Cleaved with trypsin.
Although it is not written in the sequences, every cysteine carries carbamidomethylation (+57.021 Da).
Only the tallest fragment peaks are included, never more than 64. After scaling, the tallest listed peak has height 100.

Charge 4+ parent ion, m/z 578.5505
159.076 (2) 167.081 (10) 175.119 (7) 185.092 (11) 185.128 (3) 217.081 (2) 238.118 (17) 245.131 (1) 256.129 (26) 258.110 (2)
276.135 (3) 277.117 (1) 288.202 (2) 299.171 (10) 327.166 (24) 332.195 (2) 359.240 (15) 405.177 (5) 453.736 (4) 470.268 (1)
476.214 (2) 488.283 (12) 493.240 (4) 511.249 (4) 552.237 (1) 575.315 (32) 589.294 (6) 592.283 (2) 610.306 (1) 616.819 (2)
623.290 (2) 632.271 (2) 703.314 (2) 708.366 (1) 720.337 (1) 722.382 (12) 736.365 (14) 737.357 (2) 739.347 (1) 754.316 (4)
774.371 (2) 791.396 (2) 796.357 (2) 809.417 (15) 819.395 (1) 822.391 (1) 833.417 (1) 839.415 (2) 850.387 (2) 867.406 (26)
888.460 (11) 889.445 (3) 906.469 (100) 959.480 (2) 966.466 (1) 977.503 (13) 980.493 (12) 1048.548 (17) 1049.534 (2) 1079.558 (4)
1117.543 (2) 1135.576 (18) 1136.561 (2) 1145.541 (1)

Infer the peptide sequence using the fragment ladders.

Precursor: m/z 578.5505; charge: 4+; neutral mass: 2310.173 Da.

We read the y series from the C-terminus, starting from water plus a proton (19.018):
y1 175.119: +156.101 = R
y2 288.202: +113.083 = L/I
y3 359.240: +71.038 = A
y4 488.283: +129.043 = E
y5 575.315: +87.032 = S
y6 722.382: +147.067 = F
y7 809.417: +87.035 = S
y8 906.469: +97.052 = P
y9 977.503: +71.034 = A
y10 1048.548: +71.045 = A
y11 1135.576: +87.028 = S
Last y ion to whole peptide (MH+): 1175.60 = a stretch that the mass alone does not identify

Beginning at a proton (1.007), read the b ions from the N-terminus:
b2 185.128: +184.121 = a gap (could be A + L/I, in either order)
b3 332.195: +147.067 = F
b5 589.294: +257.099 = a gap (could be A + W, or C(+57.02) + P, or E + Q, in either order)
b6 736.365: +147.071 = F
b7 867.406: +131.041 = M
b8 980.493: +113.087 = L/I
b9 1079.558: +99.065 = V

Across the two ladders, b 1079.558 to the complement of y 1135.576: 97.05 = P

Together the steps give (184.121 Da)F(257.099 Da)FMLVPSAAPSFSEALR, with each open stretch written as its mass. L stands for leucine or isoleucine, which have the same mass.

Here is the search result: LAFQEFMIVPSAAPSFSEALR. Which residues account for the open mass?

The gap of 184.121 is LA, calculated 184.121.
The gap of 257.099 is QE, calculated 257.101.
Its calculated mass is 2310.172 Da, and the precursor gives 2310.173.

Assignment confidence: 0.99
Identified fragments: y8 = 906.47, y5 = 575.32, b7 = 867.41, int PSA = 256.13, int PSAA = 327.17, y11 = 1135.58, int PSA-H2O = 238.12, y10 = 1048.55, y7 = 809.42, y3 = 359.24, b6 = 736.37, y9 = 977.50, y6 = 722.38, b8 = 980.49, y4 = 488.28, int PS = 185.09, y8-H2O = 888.46, int PS-H2O = 167.08, y1 = 175.12, b5 = 589.29, int FQE = 405.18, int PSAAPS = 511.25, b9 = 1079.56, y8++ = 453.74, int FQ = 276.14, b2 = 185.13, y8-NH3 = 889.45, b7-NH3 = 850.39, y7-H2O = 791.40, a7 = 839.42, y12++ = 616.82, int AFQE = 476.21, int SE = 217.08, int QE = 258.11, y2 = 288.20, b3 = 332.20, int SA = 159.08, int EF = 277.12, int MI = 245.13, y4-H2O = 470.27, a6 = 708.37